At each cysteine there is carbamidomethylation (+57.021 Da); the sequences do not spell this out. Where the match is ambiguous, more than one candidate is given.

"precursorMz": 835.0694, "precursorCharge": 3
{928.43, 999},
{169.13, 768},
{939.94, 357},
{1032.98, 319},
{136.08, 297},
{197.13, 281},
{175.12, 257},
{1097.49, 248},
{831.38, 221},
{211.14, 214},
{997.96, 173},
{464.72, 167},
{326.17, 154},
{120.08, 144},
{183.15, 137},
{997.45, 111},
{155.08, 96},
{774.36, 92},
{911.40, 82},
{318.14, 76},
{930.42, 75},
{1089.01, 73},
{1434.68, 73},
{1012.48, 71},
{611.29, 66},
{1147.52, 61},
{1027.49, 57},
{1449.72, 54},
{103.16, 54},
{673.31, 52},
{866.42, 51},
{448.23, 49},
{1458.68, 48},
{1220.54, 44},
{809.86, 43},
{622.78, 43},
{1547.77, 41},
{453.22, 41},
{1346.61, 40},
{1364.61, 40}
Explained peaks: none made
Peptide: no reliable match
Observed mass: 2502.186 Da

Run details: Species sampled: Homo sapiens. Proteins were proteolysed with trypsin. MS instrument: LTQ Orbitrap Velos | fragmentation: HCD.